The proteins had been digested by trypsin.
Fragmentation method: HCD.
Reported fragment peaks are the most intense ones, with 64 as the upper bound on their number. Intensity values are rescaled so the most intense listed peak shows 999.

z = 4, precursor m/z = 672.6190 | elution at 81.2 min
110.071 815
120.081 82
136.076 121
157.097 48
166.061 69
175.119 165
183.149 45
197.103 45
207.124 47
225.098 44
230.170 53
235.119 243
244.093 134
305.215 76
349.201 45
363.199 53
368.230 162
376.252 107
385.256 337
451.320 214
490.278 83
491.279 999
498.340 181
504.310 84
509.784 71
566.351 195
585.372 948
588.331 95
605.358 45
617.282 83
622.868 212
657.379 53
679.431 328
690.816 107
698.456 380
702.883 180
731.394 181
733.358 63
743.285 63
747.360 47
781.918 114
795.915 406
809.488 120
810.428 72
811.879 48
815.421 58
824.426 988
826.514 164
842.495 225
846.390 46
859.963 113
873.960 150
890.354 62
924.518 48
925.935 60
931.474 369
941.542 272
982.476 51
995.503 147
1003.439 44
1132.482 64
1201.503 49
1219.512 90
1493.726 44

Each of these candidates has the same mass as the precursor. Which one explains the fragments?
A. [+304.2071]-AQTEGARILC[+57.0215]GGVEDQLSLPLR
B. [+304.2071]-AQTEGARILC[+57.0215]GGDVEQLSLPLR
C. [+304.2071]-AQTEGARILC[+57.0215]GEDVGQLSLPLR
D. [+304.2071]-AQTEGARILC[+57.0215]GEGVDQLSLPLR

D fits best.

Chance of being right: 0.99
Peaks accounted for: 157.097 int. GV | 175.119 y1 | 244.093 int. DQ | 305.215 cleaved tag | 368.230 y3-NH3 | 376.252 b1 | 385.256 y3 | 498.340 y4 | 504.310 b2 | 509.784 b7++ | 585.372 y5 | 588.331 b3-NH3 | 605.358 b3 | 622.868 b9++ | 698.456 y6 | 702.883 b10++ | 731.394 b11++ | 795.915 b12++ | 809.488 y7-NH3 | 815.421 b13-H2O++ | 824.426 b13++ | 826.514 y7 | 873.960 b14++ | 924.518 y8-NH3 | 931.474 b15++ | 941.542 y8 | 995.503 b16++